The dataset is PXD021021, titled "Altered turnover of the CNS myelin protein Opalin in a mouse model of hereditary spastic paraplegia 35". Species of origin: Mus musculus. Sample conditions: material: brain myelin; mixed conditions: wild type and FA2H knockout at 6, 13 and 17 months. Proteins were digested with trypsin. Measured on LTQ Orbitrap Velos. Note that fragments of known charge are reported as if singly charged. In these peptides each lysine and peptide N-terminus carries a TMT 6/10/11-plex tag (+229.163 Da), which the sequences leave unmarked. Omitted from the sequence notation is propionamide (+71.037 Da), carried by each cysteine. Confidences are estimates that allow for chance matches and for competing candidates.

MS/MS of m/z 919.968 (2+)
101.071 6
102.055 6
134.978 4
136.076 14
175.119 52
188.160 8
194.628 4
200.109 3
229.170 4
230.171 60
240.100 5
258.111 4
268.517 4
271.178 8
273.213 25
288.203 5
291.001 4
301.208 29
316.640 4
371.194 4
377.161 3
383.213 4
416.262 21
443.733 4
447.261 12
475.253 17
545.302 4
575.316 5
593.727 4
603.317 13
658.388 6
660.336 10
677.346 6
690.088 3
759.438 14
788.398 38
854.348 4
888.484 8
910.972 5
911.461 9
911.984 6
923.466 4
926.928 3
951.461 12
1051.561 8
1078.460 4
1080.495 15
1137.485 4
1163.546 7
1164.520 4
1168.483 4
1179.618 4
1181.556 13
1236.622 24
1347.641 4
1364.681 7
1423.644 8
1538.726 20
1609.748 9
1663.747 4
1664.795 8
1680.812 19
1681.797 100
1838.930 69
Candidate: ACQGQYETIEQLR 0.99
Mods: only the fixed ones | Calculated monoisotopic mass: 1837.9195 Da | Share of listed intensity explained: 73% | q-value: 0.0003 | Protein match: TBC1 domain family member 10A (Tbc1d10a, P58802) | Residues: 323-335 | Measured neutral mass: 1837.921 Da | Order not fixed by the main ion series: none
Fragment ions:
101.071 6 imm. Q
102.055 6 imm. E
134.978 4 none
136.076 14 imm. Y
175.119 52 y_1
188.160 8 none
194.628 4 none
200.109 3 none
229.170 4 none
230.171 60 intact tag
240.100 5 int EQ-H2O
258.111 4 int EQ
268.517 4 none
271.178 8 y_2-NH3
273.213 25 a_1
288.203 5 y_2
291.001 4 none
301.208 29 b_1
316.640 4 none
371.194 4 int IEQ
377.161 3 none
383.213 4 none
416.262 21 y_3
443.733 4 none
447.261 12 a_2
475.253 17 b_2
545.302 4 y_4
575.316 5 a_3
593.727 4 none
603.317 13 b_3
658.388 6 y_5
660.336 10 b_4
677.346 6 none
690.088 3 none
759.438 14 y_6
788.398 38 b_5
854.348 4 none
888.484 8 y_7
910.972 5 parent-H2O++
911.461 9 parent-NH3++
911.984 6 none
923.466 4 a_6
926.928 3 none
951.461 12 b_6
1051.561 8 y_8
1078.460 4 none
1080.495 15 b_7
1137.485 4 none
1163.546 7 b_8-H2O
1164.520 4 b_8-NH3
1168.483 4 none
1179.618 4 y_9
1181.556 13 b_8
1236.622 24 y_10
1347.641 4 y_11-NH3
1364.681 7 y_11
1423.644 8 b_10
1538.726 20 y_12
1609.748 9 none
1663.747 4 none
1664.795 8 b_12
1680.812 19 none
1681.797 100 none
1838.930 69 parent